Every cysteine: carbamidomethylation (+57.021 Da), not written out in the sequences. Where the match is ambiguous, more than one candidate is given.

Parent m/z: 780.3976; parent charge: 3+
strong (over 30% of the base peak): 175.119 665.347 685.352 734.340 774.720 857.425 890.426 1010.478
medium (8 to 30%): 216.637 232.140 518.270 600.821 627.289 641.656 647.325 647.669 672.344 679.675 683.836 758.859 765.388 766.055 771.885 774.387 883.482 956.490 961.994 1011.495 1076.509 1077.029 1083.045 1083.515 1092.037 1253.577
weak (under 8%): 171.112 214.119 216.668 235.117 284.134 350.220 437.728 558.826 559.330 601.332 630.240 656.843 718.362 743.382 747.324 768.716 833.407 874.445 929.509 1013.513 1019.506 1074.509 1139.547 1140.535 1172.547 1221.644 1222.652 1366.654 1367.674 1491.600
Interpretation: AVDNPREIDENLVNAQETRR, probable
PTMs: none | Matched intensity: 55% | Measured neutral mass: 2338.171 Da
Marked peaks:
| m/z | ion |
|---|---|
| 175.12 | y1 |
| 216.64 | y3^2+ |
| 874.45 | y7 |
| 437.73 | y7^2+ |
| 600.82 | y10^2+ |
| 665.35 | y11^2+ |
| 685.35 | y17^3+ |
| 171.11 | b2 |
| 1010.48 | b9 |
| 1139.55 | b10 |
| 1253.58 | b11 |
| 627.29 | b11^2+ |
| 1366.65 | b12 |
| 683.84 | b12^2+ |
| 1083.05 | b19^2+ |
| 672.34 | y5-NH3 |
| 743.38 | y6-NH3 |
| 857.43 | y7-NH3 |
| 956.49 | y8-NH3 |
| 656.84 | y11-NH3^2+ |
| 961.99 | y16-NH3^2+ |
| 1076.51 | y18-NH3^2+ |
| 1074.51 | b19-NH3^2+ |
| 774.39 | prec-H2O^3+ |
| 774.72 | prec-NH3^3+ |
| 214.12 | internal VN |

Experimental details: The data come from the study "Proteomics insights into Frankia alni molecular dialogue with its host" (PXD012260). Origin (species): Frankia alni ACN14a. The sample: strain: ACN14a. Enzyme used for proteolysis: trypsin. The mass spectrometer was Q Exactive.